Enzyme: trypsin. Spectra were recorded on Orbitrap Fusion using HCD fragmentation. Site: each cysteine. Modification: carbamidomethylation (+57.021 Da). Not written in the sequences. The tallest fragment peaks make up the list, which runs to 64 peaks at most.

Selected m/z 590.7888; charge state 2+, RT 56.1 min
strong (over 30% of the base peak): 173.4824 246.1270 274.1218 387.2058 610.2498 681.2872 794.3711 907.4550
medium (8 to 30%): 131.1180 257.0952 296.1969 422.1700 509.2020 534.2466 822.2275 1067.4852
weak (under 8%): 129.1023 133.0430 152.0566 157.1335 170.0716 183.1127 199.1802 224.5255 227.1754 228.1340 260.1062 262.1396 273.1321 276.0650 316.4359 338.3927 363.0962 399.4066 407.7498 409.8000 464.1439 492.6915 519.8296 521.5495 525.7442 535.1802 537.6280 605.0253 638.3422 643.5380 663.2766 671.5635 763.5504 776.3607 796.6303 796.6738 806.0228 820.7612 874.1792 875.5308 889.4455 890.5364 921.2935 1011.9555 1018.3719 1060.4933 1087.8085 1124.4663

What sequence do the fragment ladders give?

The precursor at m/z 590.7888, charge 2+, has a neutral mass of 1179.563 Da.

The y ions, taken from the C-terminus, build up from water plus a proton (19.018):
y2 262.1396: +243.1218 = maybe D + K, or R + S; order not shown
y3 422.1700: +160.0304 = C(+57.02)
y4 509.2020: +87.0320 = S
y5 610.2498: +101.0478 = T
y6 681.2872: +71.0374 = A
y7 794.3711: +113.0839 = L/I
y8 907.4550: +113.0839 = L/I
y9 1067.4852: +160.0302 = C(+57.02)
Step from the last y ion to MH+: 113.09 = L/I

b-ion series, N-terminus onward, starting at 1.007 (a proton):
b2 274.1218: +273.1145 = maybe C(+57.02) + L/I, or S + W; order not shown
b3 387.2058: +113.0840 = L/I

Combined: LCLLATSC<gap 243.1218>. These steps give only the mass of each gap. Mass does not tell L from I, so L stands for either.

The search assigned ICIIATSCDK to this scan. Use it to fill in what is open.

- DK: calculated 243.122, observed 243.1218
Whole peptide: calculated 1179.563 Da, measured 1179.563.

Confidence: firm
Interpreted peaks:
ion	m/z
y1-H2O	129.1023
immonium C(cam)	133.0430
int. II-CO	199.1802
int. II	227.1754
a2	246.1270
y2	262.1396
b2	274.1218
int. CD	276.0650
int. SCD	363.0962
b3	387.2058
y3	422.1700
int. TSCD	464.1439
y4	509.2020
y9++	534.2466
y5	610.2498
y6-H2O	663.2766
y6	681.2872
y7-H2O	776.3607
y7	794.3711
y8-H2O	889.4455
y8	907.4550
y9	1067.4852